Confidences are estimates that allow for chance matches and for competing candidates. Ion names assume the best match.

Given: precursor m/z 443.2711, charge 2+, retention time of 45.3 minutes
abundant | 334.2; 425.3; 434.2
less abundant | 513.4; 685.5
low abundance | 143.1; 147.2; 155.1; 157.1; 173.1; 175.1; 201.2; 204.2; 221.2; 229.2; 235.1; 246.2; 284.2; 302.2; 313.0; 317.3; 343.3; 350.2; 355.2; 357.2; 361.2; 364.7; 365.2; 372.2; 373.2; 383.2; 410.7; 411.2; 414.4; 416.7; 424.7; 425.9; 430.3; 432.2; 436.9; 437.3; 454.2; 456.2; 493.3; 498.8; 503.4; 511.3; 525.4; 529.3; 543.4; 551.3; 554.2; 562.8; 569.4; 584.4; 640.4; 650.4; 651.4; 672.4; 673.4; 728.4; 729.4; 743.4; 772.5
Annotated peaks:
mz,ion
357.2,y3
513.4,y5
584.4,y6
685.5,y7
343.3,y7^2
772.5,y8
201.2,b2
373.2,b4
430.3,b5
529.3,b6
334.2,y7-H2O^2
284.2,b3-H2O
355.2,b4-H2O
173.1,a2
434.2,parent-H2O^2
Rank 1: LSTAGVPLK
Confidence: very high, 99%
Modified residues: none
Mass error: -6.2 ppm
Bond coverage: 6 of 8
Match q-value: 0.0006
Measured neutral mass: 884.528 Da
Order taken from the database: P7-K9

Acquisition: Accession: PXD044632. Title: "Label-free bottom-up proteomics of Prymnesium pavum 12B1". The sample originates from Prymnesium parvum. Experimental condition: strain: 12B1; material: lyophilized cell pellet; extract: tryptic peptides (urea/SDS lysate). The protein sample was treated with trypsin for digestion. Fragmentation was carried out by CID, with Orbitrap Fusion as the instrument. MS2 resolution: low (0.5 m/z tolerance).